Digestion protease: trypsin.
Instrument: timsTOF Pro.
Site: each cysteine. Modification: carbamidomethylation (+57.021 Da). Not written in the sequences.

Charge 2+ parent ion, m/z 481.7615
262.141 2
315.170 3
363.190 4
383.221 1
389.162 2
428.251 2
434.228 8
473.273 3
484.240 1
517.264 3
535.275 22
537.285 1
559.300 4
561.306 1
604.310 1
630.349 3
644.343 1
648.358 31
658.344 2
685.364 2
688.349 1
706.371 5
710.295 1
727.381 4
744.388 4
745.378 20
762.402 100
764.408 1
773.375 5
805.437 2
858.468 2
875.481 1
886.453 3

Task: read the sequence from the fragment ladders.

With a charge of 2+, the precursor at m/z 481.7615 amounts to 961.508 Da as a neutral molecule.

For the y series, read from the C-terminus and start from water plus a proton (19.018):
y2 262.141: +243.123 = a gap, perhaps D + K, or R + S
y3 363.190: +101.049 = T
y4 434.228: +71.038 = A
y5 535.275: +101.047 = T
y6 648.358: +113.083 = L/I
y7 762.402: +114.044 = N
y8 875.481: +113.079 = L/I
Whole peptide (MH+) minus the last y ion: 87.03 = S

b series, reading in from the N-terminus, initial value a proton (1.007):
b 315.170: +314.163 = a gap, perhaps K + W
b 428.251: +113.081 = L/I

So far the sequence reads SLNLTAT[243.123], with masses in place of the unread parts. Leu and Ile weigh the same, so both are written L.

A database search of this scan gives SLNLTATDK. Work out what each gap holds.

Gap 243.123 -> DK (243.122)
Its calculated mass is 961.508 Da, and the precursor gives 961.508.

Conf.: 99%
Interpreted peaks:
y7 762.402
y6 648.358
y5 535.275
y7-NH3 745.378
y4 434.228
y7-H2O 744.388
y3 363.190
b3 315.170
y5-H2O 517.264
y6-H2O 630.349
y8-NH3 858.468
y2 262.141
b4 428.251
y8 875.481